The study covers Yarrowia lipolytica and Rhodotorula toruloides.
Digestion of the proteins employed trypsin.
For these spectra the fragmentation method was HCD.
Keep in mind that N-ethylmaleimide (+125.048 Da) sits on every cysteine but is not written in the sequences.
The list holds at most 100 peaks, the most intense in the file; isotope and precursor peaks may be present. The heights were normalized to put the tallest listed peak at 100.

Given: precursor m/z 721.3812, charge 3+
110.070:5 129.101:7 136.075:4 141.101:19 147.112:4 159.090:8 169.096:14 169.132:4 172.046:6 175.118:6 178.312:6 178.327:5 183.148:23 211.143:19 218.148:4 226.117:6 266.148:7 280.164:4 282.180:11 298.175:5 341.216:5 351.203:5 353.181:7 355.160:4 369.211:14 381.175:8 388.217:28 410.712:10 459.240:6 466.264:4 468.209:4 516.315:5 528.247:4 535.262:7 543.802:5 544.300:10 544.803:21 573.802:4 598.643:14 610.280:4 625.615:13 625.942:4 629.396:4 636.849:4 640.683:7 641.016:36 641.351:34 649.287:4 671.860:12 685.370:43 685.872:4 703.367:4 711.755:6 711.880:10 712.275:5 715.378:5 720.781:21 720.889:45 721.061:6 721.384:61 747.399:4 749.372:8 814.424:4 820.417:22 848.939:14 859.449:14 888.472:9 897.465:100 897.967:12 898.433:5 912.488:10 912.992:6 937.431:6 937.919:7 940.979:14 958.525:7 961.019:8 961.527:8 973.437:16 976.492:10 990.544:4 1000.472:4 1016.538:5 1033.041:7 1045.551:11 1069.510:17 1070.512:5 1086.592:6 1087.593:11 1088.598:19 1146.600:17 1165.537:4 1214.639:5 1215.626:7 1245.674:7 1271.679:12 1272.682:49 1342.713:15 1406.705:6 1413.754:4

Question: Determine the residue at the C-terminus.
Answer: Lysine (K)

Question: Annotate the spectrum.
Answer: y1 (147.112) | y4 (388.217) | y5 (516.315) | y6 (629.396) | y8 (859.449) | y9 (958.525) | y10 (1045.551) | y11 (1146.600) | y11^2 (573.802) | y12 (1245.674) | y13 (1342.713) | y13^2 (671.860) | y14 (1413.754) | y17^2 (848.939) | y18^2 (897.465) | y19^2 (940.979) | y20^2 (976.492) | y21^2 (1033.041) | b2 (211.143) | b3 (282.180) | b4 (369.211) | b5 (466.264) | b8 (749.372) | b9 (820.417) | b11 (1016.538) | y1-H2O (129.101) | b4-H2O (351.203) | a2 (183.148) | a4 (341.216) | prec-H2O^3 (715.378) | prec^3 (721.384) | int(PA-CO) (141.101) | int(PA) (169.096) | int(PPA) (266.148) | int(PVT-H2O) (280.164) | int(PVT) (298.175) | int(ASPP) (353.181) | int(PADA) (355.160) | int(PPAD) (381.175) | y18^2+i (897.967)

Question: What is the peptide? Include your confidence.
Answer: PLASPPADAPVTSVDDLKPGSK - 99%

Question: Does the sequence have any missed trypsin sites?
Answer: No.

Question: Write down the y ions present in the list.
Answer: y1, y4, y5, y6, y8, y9, y10, y11, y12, y13, y14, y17, y18, y19, y20 and y21.